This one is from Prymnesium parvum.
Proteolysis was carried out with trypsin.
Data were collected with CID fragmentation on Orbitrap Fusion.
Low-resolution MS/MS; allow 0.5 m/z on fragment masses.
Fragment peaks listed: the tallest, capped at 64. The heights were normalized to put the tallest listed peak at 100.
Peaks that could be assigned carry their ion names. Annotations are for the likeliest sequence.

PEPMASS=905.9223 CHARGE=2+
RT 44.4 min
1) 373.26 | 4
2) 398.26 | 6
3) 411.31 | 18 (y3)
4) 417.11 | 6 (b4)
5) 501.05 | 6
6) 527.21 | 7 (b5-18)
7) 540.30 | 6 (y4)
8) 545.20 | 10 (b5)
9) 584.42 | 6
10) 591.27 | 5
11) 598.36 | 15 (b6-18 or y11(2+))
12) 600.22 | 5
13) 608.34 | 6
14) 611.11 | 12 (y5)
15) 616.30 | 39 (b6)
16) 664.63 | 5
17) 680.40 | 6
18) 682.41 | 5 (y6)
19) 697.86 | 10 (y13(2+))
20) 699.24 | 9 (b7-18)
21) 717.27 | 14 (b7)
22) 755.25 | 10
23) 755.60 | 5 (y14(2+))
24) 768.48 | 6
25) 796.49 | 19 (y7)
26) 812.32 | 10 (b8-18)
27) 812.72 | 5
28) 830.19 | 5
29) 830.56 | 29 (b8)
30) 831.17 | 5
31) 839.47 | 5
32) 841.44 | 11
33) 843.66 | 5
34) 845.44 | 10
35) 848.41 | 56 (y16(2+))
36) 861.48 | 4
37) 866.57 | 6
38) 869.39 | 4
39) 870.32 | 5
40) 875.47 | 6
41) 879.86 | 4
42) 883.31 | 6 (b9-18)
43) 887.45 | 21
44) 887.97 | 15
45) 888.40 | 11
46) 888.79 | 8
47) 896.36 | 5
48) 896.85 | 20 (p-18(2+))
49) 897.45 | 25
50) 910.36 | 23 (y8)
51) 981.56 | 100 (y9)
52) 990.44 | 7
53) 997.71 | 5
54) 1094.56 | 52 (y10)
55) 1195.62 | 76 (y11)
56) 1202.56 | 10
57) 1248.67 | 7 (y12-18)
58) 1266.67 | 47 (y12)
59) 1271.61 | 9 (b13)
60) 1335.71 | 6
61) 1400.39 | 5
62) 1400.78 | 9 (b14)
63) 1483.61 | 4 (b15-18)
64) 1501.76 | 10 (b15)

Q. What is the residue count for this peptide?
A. Number of residues: 17.

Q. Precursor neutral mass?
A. Computed: 1809.830 Da. Method: (m/z − 1.00728) × 2.

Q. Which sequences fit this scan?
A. DGEDKATIANNAAETYK
Confidence: 0.99

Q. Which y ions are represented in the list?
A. y3, y4, y5, y6, y7, y8, y9, y10, y11, y12, y13, y14 and y16.